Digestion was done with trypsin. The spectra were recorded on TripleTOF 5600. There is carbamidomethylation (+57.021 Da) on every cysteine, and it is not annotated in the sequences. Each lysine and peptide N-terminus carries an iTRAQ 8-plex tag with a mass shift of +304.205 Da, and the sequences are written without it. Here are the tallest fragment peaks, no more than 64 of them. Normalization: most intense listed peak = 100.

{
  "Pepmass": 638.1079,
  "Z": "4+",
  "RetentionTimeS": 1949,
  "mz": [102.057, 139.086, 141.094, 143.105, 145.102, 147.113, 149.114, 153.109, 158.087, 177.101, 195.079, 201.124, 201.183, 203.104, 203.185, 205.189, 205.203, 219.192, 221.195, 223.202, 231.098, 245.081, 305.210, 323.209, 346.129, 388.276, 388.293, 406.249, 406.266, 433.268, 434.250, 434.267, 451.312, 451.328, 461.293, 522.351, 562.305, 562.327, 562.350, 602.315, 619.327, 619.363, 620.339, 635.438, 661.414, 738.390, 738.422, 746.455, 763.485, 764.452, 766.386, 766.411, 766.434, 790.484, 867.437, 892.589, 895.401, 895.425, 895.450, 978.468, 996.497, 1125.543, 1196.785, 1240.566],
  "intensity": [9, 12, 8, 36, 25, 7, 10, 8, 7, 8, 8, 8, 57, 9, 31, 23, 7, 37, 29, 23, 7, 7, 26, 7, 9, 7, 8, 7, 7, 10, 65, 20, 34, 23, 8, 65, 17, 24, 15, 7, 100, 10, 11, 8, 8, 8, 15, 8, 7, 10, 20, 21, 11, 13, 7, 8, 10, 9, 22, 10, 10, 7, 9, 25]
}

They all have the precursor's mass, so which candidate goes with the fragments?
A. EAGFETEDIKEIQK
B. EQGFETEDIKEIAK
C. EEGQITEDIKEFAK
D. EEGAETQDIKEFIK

Pick B, EQGFETEDIKEIAK. Series b and y, matched ions: 3 for A, 12 for B, 3 for C and 2 for D.

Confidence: near certain, 99%
Interpreted peaks: 406.266 is a1, 434.250 is b1, 451.312 is y1, 522.351 is y2, 562.305 is b2, 602.315 is b3-NH3, 619.327 is b3, 635.438 is y3, 661.414 is int. DIK, 766.411 is b4, 895.450 is b5, 978.468 is b6-H2O, 996.497 is b6, 1125.543 is b7, 1196.785 is y5, 1240.566 is b8